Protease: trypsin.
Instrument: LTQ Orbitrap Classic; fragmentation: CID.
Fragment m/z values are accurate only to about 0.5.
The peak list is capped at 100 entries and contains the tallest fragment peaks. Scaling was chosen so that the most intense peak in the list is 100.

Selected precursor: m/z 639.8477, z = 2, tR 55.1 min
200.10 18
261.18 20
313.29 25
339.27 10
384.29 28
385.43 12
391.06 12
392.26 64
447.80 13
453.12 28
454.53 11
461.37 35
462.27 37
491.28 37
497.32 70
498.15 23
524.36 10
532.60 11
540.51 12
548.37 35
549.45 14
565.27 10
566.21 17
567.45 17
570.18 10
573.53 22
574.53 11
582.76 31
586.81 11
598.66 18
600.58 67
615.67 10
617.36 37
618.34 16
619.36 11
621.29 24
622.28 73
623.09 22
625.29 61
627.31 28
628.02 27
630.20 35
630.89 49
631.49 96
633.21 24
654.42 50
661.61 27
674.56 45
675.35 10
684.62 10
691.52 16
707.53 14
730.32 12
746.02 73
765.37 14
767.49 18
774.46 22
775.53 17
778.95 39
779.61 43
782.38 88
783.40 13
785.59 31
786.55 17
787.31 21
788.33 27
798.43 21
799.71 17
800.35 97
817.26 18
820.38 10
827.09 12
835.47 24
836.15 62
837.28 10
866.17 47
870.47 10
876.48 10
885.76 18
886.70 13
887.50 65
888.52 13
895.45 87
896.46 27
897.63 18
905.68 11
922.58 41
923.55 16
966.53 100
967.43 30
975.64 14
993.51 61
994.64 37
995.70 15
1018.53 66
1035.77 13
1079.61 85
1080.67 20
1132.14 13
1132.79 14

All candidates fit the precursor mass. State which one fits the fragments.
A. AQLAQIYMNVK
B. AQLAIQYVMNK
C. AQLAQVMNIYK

Option B. A count of matched b and y ions gives 14 for A, 19 for B and 10 for C.

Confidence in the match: almost certain
Assignments: 200.10 is b2, 261.18 is y2, 313.29 is b3, 384.29 is b4, 392.26 is y3, 491.28 is y4, 497.32 is b5, 498.15 is b5 iso1, 540.51 is y9 2+, 625.29 is b6, 630.89 is prec-H2O 2+, 654.42 is y5, 765.37 is y6-NH3, 782.38 is y6, 783.40 is y6 iso1, 788.33 is b7, 870.47 is b8-NH3, 887.50 is b8, 888.52 is b8 iso1, 895.45 is y7, 896.46 is y7 iso1, 966.53 is y8, 967.43 is y8 iso1, 1018.53 is b9, 1079.61 is y9, 1080.67 is y9 iso1